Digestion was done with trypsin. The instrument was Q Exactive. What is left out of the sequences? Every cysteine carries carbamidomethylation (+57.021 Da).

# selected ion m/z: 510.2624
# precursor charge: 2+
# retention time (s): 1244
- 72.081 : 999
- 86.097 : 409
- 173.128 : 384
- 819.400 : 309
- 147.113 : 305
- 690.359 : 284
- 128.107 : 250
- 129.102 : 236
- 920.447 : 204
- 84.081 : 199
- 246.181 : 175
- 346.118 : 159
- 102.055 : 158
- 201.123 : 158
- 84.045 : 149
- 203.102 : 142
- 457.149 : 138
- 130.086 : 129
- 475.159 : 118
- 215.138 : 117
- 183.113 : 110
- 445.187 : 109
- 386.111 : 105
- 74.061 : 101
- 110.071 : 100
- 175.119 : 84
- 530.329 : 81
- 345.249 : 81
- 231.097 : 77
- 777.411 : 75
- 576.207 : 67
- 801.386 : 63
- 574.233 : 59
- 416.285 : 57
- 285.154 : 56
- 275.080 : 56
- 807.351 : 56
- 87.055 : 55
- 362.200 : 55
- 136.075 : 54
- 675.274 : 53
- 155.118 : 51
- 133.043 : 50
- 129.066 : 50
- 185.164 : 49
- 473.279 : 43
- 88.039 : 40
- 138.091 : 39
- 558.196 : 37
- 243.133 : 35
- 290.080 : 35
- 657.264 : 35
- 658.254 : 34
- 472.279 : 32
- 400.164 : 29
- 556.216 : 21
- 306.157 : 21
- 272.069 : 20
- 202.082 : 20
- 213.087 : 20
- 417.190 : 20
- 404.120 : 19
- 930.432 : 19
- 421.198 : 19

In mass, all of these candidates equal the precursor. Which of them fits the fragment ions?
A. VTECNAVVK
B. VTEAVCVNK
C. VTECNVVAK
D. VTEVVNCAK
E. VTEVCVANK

Option A.

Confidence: firm, 99%
Identified fragments:
m/z 72.081: V immonium
m/z 74.061: T immonium
m/z 84.045: E-H2O immonium
m/z 84.081: K-NH3 immonium
m/z 87.055: N immonium
m/z 102.055: E immonium
m/z 129.102: y1-H2O
m/z 130.086: y1-NH3
m/z 133.043: C(cam) immonium
m/z 147.113: y1
m/z 173.128: a2
m/z 183.113: b2-H2O
m/z 201.123: b2
m/z 203.102: internal TE-CO
m/z 213.087: internal TE-H2O
m/z 231.097: internal TE
m/z 246.181: y2
m/z 272.069: internal EC-H2O
m/z 275.080: internal CN
m/z 285.154: internal NAV
m/z 290.080: internal EC
m/z 345.249: y3
m/z 346.118: internal CNA
m/z 386.111: internal ECN-H2O
m/z 404.120: internal ECN
m/z 416.285: y4
m/z 445.187: internal CNAV
m/z 475.159: internal ECNA
m/z 530.329: y5
m/z 657.264: b6-H2O
m/z 658.254: b6-NH3
m/z 675.274: b6
m/z 690.359: y6
m/z 801.386: y7-H2O
m/z 819.400: y7
m/z 920.447: y8